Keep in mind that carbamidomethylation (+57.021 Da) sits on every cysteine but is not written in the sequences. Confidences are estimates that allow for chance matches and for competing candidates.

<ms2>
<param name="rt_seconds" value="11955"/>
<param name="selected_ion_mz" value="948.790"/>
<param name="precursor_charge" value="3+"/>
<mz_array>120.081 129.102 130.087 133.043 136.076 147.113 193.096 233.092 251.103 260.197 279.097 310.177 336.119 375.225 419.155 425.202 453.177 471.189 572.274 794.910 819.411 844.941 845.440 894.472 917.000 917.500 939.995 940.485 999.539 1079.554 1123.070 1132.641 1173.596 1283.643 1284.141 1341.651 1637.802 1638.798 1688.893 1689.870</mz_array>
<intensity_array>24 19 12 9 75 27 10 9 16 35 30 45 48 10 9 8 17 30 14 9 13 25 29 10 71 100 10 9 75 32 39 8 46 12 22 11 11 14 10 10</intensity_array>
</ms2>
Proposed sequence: YDGYTSCPLVTGYNRVILAEFDYK - 0.99
Modifications: only the fixed ones
Formula: C130H190N30O40S
Monoisotopic mass: 2843.3476 Da
Explained intensity: 61%
Cleavages seen: 12 of 23
Protein match: Sulfide:quinone oxidoreductase, mitochondrial (SQOR, Q9Y6N5)
Location: 373-396
Precursor neutral mass: 2843.348 Da
Order taken from the database: Y1-D2, P8-L9, T11-E20
Peak assignments:
- 120.081: Imm-F
- 129.102: y1-H2O
- 130.087: y1-NH3
- 133.043: Imm-C(cam)
- 136.076: Imm-Y
- 147.113: y1
- 251.103: a2
- 279.097: b2
- 310.177: y2
- 336.119: b3
- 425.202: y3
- 572.274: y4
- 844.941: y14^2+
- 845.440: y14^2+ isotope
- 894.472: y15^2+
- 999.539: y17^2+
- 1079.554: y18^2+
- 1123.070: y19^2+
- 1173.596: y20^2+
- 1283.643: y22^2+
- 1284.141: y22^2+ isotope

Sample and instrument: The material is from Homo sapiens. Digested with trypsin. These are HCD spectra.